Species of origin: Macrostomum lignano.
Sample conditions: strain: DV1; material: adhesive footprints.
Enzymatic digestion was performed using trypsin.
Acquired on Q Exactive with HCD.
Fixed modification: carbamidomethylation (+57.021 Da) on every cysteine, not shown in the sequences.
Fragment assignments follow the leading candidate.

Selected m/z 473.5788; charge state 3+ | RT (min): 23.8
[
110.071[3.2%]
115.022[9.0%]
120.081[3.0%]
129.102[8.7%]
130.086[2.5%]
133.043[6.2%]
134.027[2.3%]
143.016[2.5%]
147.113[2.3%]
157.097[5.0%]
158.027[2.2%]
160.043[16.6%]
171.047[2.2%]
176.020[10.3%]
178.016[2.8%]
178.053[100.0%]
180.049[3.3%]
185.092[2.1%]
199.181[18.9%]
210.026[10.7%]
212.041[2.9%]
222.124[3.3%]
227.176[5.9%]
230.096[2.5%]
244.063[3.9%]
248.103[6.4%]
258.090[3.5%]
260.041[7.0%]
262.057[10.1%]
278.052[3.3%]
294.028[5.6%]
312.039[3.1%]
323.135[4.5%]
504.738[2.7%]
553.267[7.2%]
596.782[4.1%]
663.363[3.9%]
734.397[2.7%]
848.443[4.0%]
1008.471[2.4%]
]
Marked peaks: y1-H2O at 129.102, y1-NH3 at 130.086, Imm-C(cam) at 133.043, y1 at 147.113, a2 at 199.181, b2 at 227.176, y8++ at 504.738, y9++ at 553.267, y10++ at 596.782, y5 at 663.363, y6 at 734.397, y7 at 848.443, y8 at 1008.471
Rank 1: LLSPCNASCIRK - 0.99
Mods: only the fixed ones | Elemental formula: C58H103N19O18S2 | Monoisotopic mass: 1417.7170 Da | Error: -1.7 ppm | Observed mass: 1417.715 Da | Residues whose order the peaks leave open: S8-R11